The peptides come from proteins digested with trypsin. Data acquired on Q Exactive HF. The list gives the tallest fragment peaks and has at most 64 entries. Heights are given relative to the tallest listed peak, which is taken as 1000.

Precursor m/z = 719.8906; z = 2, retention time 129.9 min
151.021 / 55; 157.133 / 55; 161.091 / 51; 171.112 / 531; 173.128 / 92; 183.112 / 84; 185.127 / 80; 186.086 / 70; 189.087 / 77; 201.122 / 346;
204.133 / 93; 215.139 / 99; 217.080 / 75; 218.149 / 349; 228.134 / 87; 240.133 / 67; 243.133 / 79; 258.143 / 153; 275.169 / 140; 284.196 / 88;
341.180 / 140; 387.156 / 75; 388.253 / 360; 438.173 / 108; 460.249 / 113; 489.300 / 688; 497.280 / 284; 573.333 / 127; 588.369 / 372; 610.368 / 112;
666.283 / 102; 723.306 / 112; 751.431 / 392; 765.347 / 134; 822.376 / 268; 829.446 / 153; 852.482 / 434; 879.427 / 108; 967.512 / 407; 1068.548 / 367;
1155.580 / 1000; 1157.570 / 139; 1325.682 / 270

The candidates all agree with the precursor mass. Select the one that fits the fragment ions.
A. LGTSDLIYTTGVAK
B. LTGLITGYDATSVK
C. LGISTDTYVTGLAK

LGISTDTYVTGLAK, option C. Matched fragment ions of the b and y series: 4 for A, 2 for B and 12 for C.

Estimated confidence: 99%
Matched peaks:
157.133: internal LA-CO
161.091: internal ST-CO
171.112: b2
185.127: internal LA
189.087: internal ST
201.122: y2-NH3
217.080: internal TD
218.149: y2
240.133: internal GIS-H2O
258.143: internal GIS
284.196: b3
388.253: y4
489.300: y5
588.369: y6
751.431: y7
852.482: y8
967.512: y9
1068.548: y10
1155.580: y11
1325.682: y13